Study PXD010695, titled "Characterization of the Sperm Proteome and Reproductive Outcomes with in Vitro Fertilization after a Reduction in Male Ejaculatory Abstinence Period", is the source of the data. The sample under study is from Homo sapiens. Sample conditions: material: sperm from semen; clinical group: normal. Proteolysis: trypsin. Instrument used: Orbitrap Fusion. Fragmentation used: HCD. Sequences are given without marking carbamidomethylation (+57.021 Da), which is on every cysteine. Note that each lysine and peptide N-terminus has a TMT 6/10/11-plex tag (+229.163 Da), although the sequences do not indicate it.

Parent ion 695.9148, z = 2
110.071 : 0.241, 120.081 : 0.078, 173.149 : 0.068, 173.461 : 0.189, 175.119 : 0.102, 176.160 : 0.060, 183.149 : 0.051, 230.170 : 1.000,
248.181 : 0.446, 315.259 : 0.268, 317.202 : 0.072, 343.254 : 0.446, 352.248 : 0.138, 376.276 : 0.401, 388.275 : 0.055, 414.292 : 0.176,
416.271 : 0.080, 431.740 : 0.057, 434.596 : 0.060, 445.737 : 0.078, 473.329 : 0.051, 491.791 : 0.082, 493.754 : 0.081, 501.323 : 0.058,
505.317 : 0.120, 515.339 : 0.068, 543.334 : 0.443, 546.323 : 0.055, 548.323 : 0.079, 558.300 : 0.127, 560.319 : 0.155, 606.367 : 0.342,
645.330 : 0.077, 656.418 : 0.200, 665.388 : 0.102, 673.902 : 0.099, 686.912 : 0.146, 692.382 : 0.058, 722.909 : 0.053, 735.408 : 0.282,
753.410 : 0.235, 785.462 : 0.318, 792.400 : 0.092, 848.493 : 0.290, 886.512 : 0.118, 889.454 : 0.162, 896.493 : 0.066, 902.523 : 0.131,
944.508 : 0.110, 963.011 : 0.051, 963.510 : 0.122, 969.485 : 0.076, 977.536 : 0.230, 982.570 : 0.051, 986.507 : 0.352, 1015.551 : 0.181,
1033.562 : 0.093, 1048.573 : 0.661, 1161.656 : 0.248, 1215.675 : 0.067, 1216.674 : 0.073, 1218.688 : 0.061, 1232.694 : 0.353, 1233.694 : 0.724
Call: IAELETEK [99%]
Calculated mass: 1389.8121 Da
Matched intensity: 49%
Protein match: Axonemal dynein light intermediate polypeptide 1 (DNALI1, O14645)
Organism: Homo sapiens
Measured neutral mass: 1389.815 Da
Peak annotations:
- tag ion, 230.17
- a1, 315.26
- b1, 343.25
- y1, 376.28
- b2, 414.29
- y2, 505.32
- a3, 515.34
- b3, 543.33
- y3, 606.37
- b4, 656.42
- precursor-H2O(2+), 686.91
- y4, 735.41
- b5, 785.46
- y5, 848.49
- b6, 886.51
- y6, 977.54
- b7, 1015.55
- y7, 1048.57